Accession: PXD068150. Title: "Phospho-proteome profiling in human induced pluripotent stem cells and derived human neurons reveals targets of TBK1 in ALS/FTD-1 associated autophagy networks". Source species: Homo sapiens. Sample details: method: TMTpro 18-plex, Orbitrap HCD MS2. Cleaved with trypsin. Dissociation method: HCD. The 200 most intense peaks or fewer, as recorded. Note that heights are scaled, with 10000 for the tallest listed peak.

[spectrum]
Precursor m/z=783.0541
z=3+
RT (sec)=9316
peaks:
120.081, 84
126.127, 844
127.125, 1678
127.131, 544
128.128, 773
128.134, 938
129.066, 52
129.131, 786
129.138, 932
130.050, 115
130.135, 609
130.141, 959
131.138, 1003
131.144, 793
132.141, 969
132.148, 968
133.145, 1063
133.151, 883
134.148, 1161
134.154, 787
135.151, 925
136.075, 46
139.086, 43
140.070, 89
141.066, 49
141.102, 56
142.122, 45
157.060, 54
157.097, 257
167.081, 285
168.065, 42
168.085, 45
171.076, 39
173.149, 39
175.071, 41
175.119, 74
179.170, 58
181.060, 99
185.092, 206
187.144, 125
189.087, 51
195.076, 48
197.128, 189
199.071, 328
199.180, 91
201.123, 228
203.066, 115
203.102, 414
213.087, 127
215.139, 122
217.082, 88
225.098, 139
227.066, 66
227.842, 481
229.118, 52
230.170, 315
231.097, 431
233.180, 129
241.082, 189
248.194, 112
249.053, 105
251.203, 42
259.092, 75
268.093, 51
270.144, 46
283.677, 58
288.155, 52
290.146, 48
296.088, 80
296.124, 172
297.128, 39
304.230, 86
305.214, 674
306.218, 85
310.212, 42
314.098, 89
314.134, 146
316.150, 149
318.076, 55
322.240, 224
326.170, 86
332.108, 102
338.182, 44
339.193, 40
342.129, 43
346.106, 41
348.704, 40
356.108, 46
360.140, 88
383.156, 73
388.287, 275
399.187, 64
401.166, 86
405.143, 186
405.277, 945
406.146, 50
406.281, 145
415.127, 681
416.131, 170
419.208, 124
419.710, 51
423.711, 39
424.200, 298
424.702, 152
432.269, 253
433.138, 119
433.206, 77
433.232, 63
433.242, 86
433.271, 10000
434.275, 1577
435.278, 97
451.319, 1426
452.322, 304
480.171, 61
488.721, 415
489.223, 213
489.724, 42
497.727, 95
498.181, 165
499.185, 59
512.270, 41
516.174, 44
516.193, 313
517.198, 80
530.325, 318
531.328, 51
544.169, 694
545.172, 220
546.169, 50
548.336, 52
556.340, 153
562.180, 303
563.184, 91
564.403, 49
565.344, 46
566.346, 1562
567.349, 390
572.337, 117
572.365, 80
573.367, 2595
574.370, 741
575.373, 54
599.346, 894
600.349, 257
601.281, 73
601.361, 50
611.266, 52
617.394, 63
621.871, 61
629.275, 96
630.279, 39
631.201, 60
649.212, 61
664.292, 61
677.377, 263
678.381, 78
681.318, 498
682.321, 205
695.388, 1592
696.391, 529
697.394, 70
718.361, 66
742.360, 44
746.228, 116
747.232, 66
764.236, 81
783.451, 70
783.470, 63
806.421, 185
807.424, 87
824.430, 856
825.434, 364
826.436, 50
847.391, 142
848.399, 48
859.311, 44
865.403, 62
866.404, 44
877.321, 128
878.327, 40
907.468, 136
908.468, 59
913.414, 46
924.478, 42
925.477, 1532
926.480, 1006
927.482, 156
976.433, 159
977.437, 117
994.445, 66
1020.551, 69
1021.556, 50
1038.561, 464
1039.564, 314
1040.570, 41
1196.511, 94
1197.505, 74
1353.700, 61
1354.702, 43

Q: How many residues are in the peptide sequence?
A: A total of 15 residues.

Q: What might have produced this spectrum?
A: (tmtpro)-QPC(triox)PSESDIITEEDK(tmtpro)
Confidence in the match: 90%
Alternatives: n/a

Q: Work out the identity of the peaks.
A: 451.319 = y1 +K(tmtpro), 566.346 = y2 +D, 283.677 = y2^2, 695.388 = y3 +E, 824.430 = y4 +E, 925.477 = y5 +T, 1038.561 = y6 +I, 1353.700 = y9 +SDI, 433.271 = b1 +(tmtpro)-Q, 530.325 = b2 +P, 681.318 = b3 +C(triox), 865.403 = b5 +PS, 994.445 = b6 +E, 1196.511 = b8 +SD, 548.336 = y2-H2O, 677.377 = y3-H2O, 339.193 = y3-H2O^2, 806.421 = y4-H2O, 907.468 = y5-H2O, 1020.551 = y6-H2O, 664.292 = b3-NH3, 847.391 = b5-H2O, 976.433 = b6-H2O, 405.277 = a1, 157.097 = int(PS-CO), 167.081 = int(PS-H2O), 175.071 = int(SD-CO), 185.092 = int(PS), 187.144 = int(IT-CO), 189.087 = int(SE-CO), 197.128 = int(IT-H2O), 199.071 = int(SE-H2O), 201.123 = int(DI-CO), 203.066 = int(SD), 203.102 = int(TE-CO), 213.087 = int(TE-H2O), 215.139 = int(IT), 217.082 = int(SE), 229.118 = int(DI), 231.097 = int(TE), 241.082 = int(EE-H2O), 249.053 = int(PC(triox)), 259.092 = int(EE), 296.124 = int(PSE-H2O), 314.098 = int(ESD-H2O), 314.134 = int(PSE), 316.150 = int(SDI), 332.108 = int(ESD), 342.129 = int(TEE-H2O), 346.106 = int(PC(triox)P), 360.140 = int(TEE), 401.166 = int(PSES), 433.138 = int(PC(triox)PS), 516.193 = int(PSESD), 562.180 = int(PC(triox)PSE), 629.275 = int(PSESDI), 649.212 = int(PC(triox)PSES), 305.214 = tag ion, 126.127 = reporter ion, 127.125 = reporter ion, 127.131 = reporter ion, 128.128 = reporter ion, 128.134 = reporter ion, 129.131 = reporter ion, 129.138 = reporter ion, 130.135 = reporter ion, 130.141 = reporter ion, 131.138 = reporter ion, 131.144 = reporter ion, 132.141 = reporter ion, 132.148 = reporter ion, 133.145 = reporter ion, 133.151 = reporter ion, 134.148 = reporter ion, 134.154 = reporter ion, 135.151 = reporter ion, 168.085 = int(PS-H2O) isotope, 297.128 = int(PSE-H2O) isotope, 306.218 = tag ion isotope, 406.281 = a1 isotope, 434.275 = b1 isotope, 435.278 = b1 2nd isotope, 452.322 = y1 isotope, 517.198 = int(PSESD) isotope, 531.328 = b2 isotope, 563.184 = int(PC(triox)PSE) isotope, 567.349 = y2 isotope, 630.279 = int(PSESDI) isotope, 678.381 = y3-H2O isotope, 682.321 = b3 isotope, 696.391 = y3 isotope, 697.394 = y3 2nd isotope, 807.424 = y4-H2O isotope, 825.434 = y4 isotope, 826.436 = y4 2nd isotope, 848.399 = b5-H2O isotope, 866.404 = b5 isotope, 908.468 = y5-H2O isotope, 926.480 = y5 isotope, 927.482 = y5 2nd isotope, 977.437 = b6-H2O isotope, 1021.556 = y6-H2O isotope, 1039.564 = y6 isotope, 1040.570 = y6 2nd isotope, 1197.505 = b8 isotope, 1354.702 = y9 isotope

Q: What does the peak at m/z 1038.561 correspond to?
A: The signal at m/z 1038.561 corresponds to y6, namely the last 6 residues (ITEEDK), charge 1+.